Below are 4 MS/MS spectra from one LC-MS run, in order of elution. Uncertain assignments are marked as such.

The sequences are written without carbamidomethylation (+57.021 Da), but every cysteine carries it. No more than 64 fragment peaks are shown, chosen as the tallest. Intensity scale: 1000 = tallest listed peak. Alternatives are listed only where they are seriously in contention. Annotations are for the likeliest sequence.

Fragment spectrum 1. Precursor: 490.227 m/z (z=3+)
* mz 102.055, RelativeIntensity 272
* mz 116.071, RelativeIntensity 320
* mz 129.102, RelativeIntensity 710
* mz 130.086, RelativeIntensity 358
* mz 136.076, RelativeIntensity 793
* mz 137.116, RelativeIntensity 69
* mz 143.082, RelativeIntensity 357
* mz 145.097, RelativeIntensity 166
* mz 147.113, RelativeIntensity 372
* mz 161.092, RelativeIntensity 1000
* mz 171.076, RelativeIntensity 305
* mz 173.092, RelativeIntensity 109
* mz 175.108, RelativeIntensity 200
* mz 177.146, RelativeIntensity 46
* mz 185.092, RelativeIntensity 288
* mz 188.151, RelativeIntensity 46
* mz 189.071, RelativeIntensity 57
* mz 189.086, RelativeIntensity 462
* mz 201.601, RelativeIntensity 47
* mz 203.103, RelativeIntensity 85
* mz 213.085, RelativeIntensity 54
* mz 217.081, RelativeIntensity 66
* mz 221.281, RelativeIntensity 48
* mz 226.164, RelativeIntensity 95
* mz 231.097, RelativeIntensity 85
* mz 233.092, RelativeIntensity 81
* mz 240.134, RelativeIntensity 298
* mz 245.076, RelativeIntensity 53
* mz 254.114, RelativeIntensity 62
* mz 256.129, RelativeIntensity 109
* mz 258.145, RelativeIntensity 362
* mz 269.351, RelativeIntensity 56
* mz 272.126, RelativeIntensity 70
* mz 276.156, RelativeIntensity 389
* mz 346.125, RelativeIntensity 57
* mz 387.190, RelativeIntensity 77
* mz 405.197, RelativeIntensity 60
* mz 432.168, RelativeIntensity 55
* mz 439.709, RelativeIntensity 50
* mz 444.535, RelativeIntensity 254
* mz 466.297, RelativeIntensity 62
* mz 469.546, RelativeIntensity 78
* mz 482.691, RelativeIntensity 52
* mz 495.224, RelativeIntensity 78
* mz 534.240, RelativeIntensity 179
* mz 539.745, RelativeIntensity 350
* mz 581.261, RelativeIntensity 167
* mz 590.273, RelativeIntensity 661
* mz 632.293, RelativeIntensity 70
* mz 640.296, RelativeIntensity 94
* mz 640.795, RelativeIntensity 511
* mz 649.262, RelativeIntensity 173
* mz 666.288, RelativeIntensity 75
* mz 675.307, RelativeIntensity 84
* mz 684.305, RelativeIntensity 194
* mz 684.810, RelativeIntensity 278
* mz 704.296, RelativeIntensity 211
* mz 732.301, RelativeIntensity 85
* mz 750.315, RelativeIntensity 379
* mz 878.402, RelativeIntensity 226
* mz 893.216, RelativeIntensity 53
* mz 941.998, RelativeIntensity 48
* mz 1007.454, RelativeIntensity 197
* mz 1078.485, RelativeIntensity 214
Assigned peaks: 147.11 [y1 +K], 276.16 [y2 +E], 405.20 [y3 +E], 203.10 [y3^2], 534.24 [y4 +E], 649.26 [y5 +D], 750.32 [y6 +T], 878.40 [y7 +K], 439.71 [y7^2], 1007.45 [y8 +E], 1078.49 [y9 +A], 539.75 [y9^2], 590.27 [y10^2 +T], 640.80 [y11^2 +T], 684.31 [y12^2 +S], 189.09 [b2 +TS], 129.10 [y1-H2O], 130.09 [y1-NH3], 258.15 [y2-H2O], 387.19 [y3-H2O], 732.30 [y6-H2O], 495.22 [y8-H2O^2], 581.26 [y10-H2O^2], 632.29 [y11-NH3^2], 675.31 [y12-H2O^2], 171.08 [b2-H2O], 272.13 [b3-H2O], 161.09 [a2], 145.10 [internal TA-CO], 173.09 [internal TA], 217.08 [internal TD], 245.08 [internal DE], 346.13 [internal TDE], 102.06 [imm E], 684.81 [y12^2 isotope]
Suggested sequence: TSTTAEKTDEEEK
Confidence: high
Theoretical neutral mass: 1467.6577 Da; Organism: Homo sapiens; Order taken from the database: none

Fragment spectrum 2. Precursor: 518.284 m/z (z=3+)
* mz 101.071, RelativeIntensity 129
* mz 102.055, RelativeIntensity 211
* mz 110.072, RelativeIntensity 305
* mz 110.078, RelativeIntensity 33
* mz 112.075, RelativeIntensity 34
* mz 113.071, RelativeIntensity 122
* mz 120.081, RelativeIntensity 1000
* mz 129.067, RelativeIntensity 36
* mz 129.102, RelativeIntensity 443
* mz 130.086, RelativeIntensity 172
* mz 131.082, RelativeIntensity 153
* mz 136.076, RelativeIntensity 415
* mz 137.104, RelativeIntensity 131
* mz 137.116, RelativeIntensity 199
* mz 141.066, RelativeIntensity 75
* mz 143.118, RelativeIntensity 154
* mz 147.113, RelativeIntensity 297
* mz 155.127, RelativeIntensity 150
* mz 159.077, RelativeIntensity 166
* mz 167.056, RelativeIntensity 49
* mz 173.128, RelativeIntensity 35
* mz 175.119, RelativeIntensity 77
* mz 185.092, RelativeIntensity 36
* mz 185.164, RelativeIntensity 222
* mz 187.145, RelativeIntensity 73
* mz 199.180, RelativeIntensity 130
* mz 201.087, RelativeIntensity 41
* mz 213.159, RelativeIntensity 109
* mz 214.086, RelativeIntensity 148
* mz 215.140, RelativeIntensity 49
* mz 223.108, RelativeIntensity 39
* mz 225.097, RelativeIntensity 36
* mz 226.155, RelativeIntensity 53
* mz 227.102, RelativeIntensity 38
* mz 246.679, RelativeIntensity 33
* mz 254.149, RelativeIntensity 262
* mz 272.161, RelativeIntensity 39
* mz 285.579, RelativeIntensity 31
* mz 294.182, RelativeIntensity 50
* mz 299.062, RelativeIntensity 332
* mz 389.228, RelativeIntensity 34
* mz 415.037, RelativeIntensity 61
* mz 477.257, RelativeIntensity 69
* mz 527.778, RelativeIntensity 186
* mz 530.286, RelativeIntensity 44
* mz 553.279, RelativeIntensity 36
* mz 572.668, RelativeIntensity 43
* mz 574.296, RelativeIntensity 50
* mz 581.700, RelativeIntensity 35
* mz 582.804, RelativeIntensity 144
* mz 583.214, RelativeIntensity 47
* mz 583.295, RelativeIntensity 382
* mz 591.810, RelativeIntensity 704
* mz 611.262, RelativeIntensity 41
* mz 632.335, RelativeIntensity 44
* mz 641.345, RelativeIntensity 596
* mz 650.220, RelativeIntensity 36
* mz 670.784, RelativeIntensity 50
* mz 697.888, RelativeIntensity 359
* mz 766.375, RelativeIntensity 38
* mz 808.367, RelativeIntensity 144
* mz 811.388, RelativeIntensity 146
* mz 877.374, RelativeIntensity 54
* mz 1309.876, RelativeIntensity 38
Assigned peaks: 147.11 [y1 +K], 294.18 [y2 +F], 697.89 [y11^2], 129.10 [y1-H2O], 130.09 [y1-NH3], 101.07 [imm Q], 120.08 [imm F]
Suggested sequence: (carb)-DIVQFVPFRNFK
Confidence: low
Close rivals: SAISDHLKSKTHTK, very low

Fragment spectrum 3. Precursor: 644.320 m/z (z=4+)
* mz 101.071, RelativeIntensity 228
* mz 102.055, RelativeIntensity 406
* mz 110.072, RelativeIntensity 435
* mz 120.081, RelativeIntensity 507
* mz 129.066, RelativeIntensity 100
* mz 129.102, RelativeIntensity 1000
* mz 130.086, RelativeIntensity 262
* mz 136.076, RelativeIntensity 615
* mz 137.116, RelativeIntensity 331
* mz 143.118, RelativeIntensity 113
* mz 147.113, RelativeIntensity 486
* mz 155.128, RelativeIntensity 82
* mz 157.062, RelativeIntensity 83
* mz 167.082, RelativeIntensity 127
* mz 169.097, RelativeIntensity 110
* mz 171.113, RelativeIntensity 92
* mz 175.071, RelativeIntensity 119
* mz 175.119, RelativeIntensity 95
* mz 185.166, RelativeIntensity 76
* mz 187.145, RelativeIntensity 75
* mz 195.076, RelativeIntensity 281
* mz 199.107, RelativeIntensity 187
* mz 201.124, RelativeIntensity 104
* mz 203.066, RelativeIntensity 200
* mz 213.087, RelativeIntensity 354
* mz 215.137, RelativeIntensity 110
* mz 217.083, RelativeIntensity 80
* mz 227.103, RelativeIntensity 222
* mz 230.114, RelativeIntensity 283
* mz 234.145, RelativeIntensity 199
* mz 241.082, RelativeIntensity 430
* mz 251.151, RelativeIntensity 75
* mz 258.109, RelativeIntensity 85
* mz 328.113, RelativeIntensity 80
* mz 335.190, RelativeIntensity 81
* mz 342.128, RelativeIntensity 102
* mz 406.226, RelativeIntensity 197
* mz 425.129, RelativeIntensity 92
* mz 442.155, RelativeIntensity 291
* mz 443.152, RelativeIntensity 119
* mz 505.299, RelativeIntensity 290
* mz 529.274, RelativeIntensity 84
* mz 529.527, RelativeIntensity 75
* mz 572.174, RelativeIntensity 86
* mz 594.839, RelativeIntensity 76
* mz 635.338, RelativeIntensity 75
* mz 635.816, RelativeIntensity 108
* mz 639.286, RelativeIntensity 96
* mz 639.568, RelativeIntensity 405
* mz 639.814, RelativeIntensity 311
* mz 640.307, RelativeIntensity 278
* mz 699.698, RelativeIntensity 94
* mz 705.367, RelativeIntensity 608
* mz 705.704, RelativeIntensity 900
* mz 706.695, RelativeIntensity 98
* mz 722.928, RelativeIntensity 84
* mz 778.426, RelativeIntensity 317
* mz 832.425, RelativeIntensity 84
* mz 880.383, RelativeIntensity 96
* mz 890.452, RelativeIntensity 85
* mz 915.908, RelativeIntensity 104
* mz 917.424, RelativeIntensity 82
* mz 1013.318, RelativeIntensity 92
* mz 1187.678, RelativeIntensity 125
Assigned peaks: 147.11 [y1 +K], 234.15 [y2 +S], 335.19 [y3 +T], 406.23 [y4 +A], 505.30 [y5 +V], 778.43 [y8 +SSV], 1187.68 [y12], 705.37 [y20^3], 258.11 [b2 +QE], 129.10 [y1-H2O], 130.09 [y1-NH3], 241.08 [b2-NH3], 328.11 [b3-NH3], 442.16 [b4-H2O], 1013.32 [b9-H2O], 101.07 [a1], 230.11 [a2], 639.57 [parent-H2O^4], 639.81 [parent-NH3^4], 342.13 [internal DPE], 102.06 [imm E], 705.70 [y20^3 isotope]
Suggested sequence: QESDPEDDDVKKPALQSSVVATSK isolated at M+1
Confidence: fairly high
Theoretical neutral mass: 2572.2504 Da; Organism: Homo sapiens; Order taken from the database: Q1-E2, S3-D4, P5-K12, P13-Q16, S17-V19

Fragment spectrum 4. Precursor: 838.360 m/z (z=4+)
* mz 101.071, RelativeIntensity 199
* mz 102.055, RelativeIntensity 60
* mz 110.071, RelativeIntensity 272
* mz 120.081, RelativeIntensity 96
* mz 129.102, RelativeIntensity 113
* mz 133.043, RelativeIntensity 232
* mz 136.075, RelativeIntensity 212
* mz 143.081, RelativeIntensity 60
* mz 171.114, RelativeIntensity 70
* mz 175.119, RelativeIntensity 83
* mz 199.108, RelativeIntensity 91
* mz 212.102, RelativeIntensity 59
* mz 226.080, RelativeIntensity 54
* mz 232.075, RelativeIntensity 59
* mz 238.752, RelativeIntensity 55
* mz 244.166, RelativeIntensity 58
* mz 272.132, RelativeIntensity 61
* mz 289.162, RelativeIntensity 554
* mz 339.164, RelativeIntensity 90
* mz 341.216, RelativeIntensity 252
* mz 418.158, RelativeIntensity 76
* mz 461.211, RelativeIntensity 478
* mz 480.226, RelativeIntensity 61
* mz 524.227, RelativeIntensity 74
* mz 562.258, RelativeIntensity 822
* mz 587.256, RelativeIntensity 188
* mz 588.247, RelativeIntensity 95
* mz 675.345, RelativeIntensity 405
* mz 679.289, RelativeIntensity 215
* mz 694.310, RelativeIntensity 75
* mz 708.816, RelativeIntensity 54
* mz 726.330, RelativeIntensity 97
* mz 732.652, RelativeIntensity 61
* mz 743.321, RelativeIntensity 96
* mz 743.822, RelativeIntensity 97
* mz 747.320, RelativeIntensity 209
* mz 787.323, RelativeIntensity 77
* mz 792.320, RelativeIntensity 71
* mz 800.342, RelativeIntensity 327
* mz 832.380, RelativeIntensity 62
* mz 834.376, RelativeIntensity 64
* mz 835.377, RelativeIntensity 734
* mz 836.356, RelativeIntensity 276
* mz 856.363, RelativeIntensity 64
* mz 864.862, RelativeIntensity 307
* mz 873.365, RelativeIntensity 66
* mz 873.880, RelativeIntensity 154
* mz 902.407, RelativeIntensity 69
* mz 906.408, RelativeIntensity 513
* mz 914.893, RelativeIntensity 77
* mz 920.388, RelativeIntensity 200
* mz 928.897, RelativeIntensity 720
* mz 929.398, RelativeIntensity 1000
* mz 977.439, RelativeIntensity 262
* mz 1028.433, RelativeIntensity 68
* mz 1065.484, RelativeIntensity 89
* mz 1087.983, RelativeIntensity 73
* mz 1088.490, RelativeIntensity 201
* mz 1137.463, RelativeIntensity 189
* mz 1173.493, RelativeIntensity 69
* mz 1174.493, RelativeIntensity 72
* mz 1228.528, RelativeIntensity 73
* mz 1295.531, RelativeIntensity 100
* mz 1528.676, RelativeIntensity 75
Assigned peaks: 175.12 [y1 +R], 289.16 [y2 +N], 461.21 [y4 +GD], 562.26 [y5 +T], 675.35 [y6 +I], 835.38 [y7 +C], 906.41 [y8 +A], 977.44 [y9 +A], 1137.46 [y10 +C], 1295.53 [y12 +GT], 747.32 [y14^2 +PT], 143.08 [b2 +AA], 480.23 [b5 +EAH], 694.31 [b7 +VD], 902.41 [b9 +AH], 1065.48 [b10 +Y], 1228.53 [b11 +Y], 679.29 [b12^2 +E], 743.32 [b13^2 +Q], 800.34 [b14^2 +N], 864.86 [b15^2 +E], 928.90 [b16^2 +Q], 272.13 [y2-NH3], 524.23 [b10-H2O^2], 856.36 [b15-NH3^2], 920.39 [b16-NH3^2], 171.11 [internal PT-CO], 199.11 [internal PT], 232.08 [internal CA], 588.25 [internal PTGTCA], 101.07 [imm Q], 102.06 [imm E], 110.07 [imm H], 133.04 [imm C(cam)], 136.08 [imm Y], 743.82 [b13^2 isotope], 929.40 [b16^2 isotope]
Suggested sequence: AAEAHVDAHYYEQNEQPTGTCAACITGDNR isolated at M+1
Confidence: low
Close rivals: AAEAHVDAHYYEQNEQ(deam)PTGTCAACITGDNR, very low
Organism: Homo sapiens

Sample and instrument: The sample analysed here came from Homo sapiens. Conditions of this sample: material: formalin-fixed paraffin-embedded tumor tissue; clinical group: diffuse large B-cell lymphoma; mixed: patient tumor and super-SILAC cell line standard; extract: tryptic peptides, strong anion exchange fractionation. The sample was digested using trypsin. Fragmentation used: HCD.